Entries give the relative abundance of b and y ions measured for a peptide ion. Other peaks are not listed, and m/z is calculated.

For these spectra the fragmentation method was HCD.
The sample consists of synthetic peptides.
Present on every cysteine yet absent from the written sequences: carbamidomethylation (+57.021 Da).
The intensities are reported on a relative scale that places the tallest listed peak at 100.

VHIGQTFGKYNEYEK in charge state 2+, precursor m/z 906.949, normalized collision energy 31
- 147.113;7 "y1"
- 237.135;100 "b2"
- 276.155;7 "y2"
- 350.219;41 "b3"
- 407.240;5 "b4"
- 439.219;10 "y3"
- 535.299;9 "b5"
- 568.261;4 "y4"
- 636.346;6 "b6"
- 682.304;6 "y5"
- 687.844;4 "b12++"
- 732.344;5 "y12++"
- 769.375;3 "b13++"
- 783.415;5 "b7"
- 788.886;24 "y13++"
- 833.897;4 "b14++"
- 840.436;4 "b8"
- 845.368;14 "y6"
- 857.415;26 "y14++"
- 968.531;3 "b9"
- 973.463;5 "y7"
- 1030.484;12 "y8"
- 1131.595;2 "b10"
- 1177.552;7 "y9"
- 1245.637;2 "b11"
- 1278.600;11 "y10"
- 1374.680;4 "b12"
- 1406.659;2 "y11"
- 1463.680;33 "y12"
- 1576.764;23 "y13"

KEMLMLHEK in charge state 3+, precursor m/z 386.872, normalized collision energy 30
- 147.113;19 "y1"
- 207.111;23 "y3++"
- 258.145;58 "b2"
- 263.653;8 "y4++"
- 276.155;35 "y2"
- 329.173;1 "y5++"
- 385.715;5 "y6++"
- 389.185;27 "b3"
- 413.214;100 "y3"
- 451.235;7 "y7++"
- 502.269;36 "b4"
- 506.751;9 "b8++"
- 515.757;2 "y8++"
- 526.298;74 "y4"
- 633.310;16 "b5"
- 657.339;66 "y5"
- 746.394;3 "b6"
- 770.423;37 "y6"
- 901.463;2 "y7"

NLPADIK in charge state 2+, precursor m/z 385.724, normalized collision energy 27
- 147.113;6 "y1"
- 228.134;12 "b2"
- 260.197;25 "y2"
- 272.160;18 "y5++"
- 375.224;7 "y3"
- 446.261;11 "y4"
- 543.314;100 "y5"
- 656.398;1 "y6"

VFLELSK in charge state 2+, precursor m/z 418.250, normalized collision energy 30
- 147.113;8 "y1"
- 234.145;34 "y2"
- 247.144;21 "b2"
- 347.229;35 "y3"
- 368.716;2 "y6++"
- 476.271;26 "y4"
- 589.356;100 "y5"
- 736.424;67 "y6"

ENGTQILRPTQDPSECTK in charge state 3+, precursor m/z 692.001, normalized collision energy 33
- 147.113;17 "y1"
- 244.093;10 "b2"
- 248.160;16 "y2"
- 269.121;5 "y4++"
- 301.114;3 "b3"
- 361.163;9 "y6++"
- 408.191;24 "y3"
- 537.234;6 "y4"
- 581.756;3 "y10++"
- 624.266;9 "y5"
- 659.806;32 "y11++"
- 716.348;57 "y12++"
- 721.319;100 "y6"
- 772.891;45 "y13++"
- 836.345;10 "y7"
- 836.920;31 "y14++"
- 887.444;9 "y15++"
- 915.954;20 "y16++"
- 1110.590;13 "b10"
- 1162.505;13 "y10"
- 1431.690;3 "y12"

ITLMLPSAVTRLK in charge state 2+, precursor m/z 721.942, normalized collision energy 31
- 147.113;3 "y1"
- 215.139;8 "b2"
- 260.197;1 "y2"
- 328.223;11 "b3"
- 436.272;7 "y8++"
- 459.264;22 "b4"
- 492.814;5 "y9++"
- 517.346;2 "y4"
- 558.334;3 "y10++"
- 572.348;4 "b5"
- 614.876;7 "y11++"
- 616.414;1 "y5"
- 665.400;4 "y12++"
- 687.451;1 "y6"
- 774.483;4 "y7"
- 871.536;100 "y8"
- 984.620;18 "y9"
- 1115.661;10 "y10"
- 1228.745;5 "y11"

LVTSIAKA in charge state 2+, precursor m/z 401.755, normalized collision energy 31
- 213.160;45 "b2"
- 218.150;77 "y2"
- 289.187;67 "y3"
- 345.213;6 "y7++"
- 402.271;21 "y4"
- 489.303;23 "y5"
- 590.351;100 "y6"
- 689.419;16 "y7"

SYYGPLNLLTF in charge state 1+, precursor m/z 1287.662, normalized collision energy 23
- 681.324;11 "b6"
- 795.367;22 "b7"
- 817.482;29 "y7"
- 874.503;42 "y8"
- 908.451;100 "b8"
- 1021.535;64 "b9"
- 1037.567;39 "y9"
- 1122.583;61 "b10"

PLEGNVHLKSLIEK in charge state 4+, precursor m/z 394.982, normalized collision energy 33
- 147.113;100 "y1"
- 211.144;55 "b2"
- 276.155;86 "y2"
- 340.187;21 "b3"
- 356.225;6 "y9+++"
- 359.229;6 "y6++"
- 374.193;15 "b7++"
- 389.239;66 "y3"
- 397.208;15 "b4"
- 415.771;6 "y7++"
- 430.735;4 "b8++"
- 484.300;46 "y8++"
- 494.782;5 "b9++"
- 502.324;20 "y4"
- 511.251;24 "b5"
- 533.835;12 "y9++"
- 538.298;8 "b10++"
- 589.356;55 "y5"
- 590.856;4 "y10++"
- 610.320;16 "b6"
- 619.367;39 "y11++"
- 683.888;30 "y12++"
- 717.451;35 "y6"
- 747.378;10 "b7"
- 830.535;22 "y7"
- 860.462;6 "b8"
- 967.594;22 "y8"
- 1180.705;2 "y10"

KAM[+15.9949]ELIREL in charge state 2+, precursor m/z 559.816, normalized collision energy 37
- 132.102;6 "y1"
- 200.139;23 "b2"
- 347.175;6 "b3"
- 417.246;49 "y3"
- 429.747;9 "b7++"
- 476.217;3 "b4"
- 494.268;6 "b8++"
- 530.330;66 "y4"
- 589.301;11 "b5"
- 643.414;89 "y5"
- 702.385;6 "b6"
- 772.456;100 "y6"
- 919.492;43 "y7"
- 990.529;57 "y8"

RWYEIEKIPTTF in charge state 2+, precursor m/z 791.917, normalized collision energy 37
- 166.086;20 "y1"
- 267.134;35 "y2"
- 368.182;7 "y3"
- 465.234;24 "y4"
- 506.251;4 "b3"
- 559.803;8 "b8++"
- 635.294;34 "b4"
- 748.378;18 "b5"
- 877.420;65 "b6"
- 1005.515;100 "b7"
- 1118.599;23 "b8"

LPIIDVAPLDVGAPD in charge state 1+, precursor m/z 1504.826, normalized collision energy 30
- 211.144;66 "b2"
- 231.098;21 "y2"
- 324.228;86 "b3"
- 437.312;26 "b4"
- 552.339;100 "b5"
- 651.408;66 "b6"
- 722.445;100 "b7"
- 783.388;88 "y8"
- 819.497;21 "b8"
- 1047.609;26 "b10"
- 1274.735;26 "b13"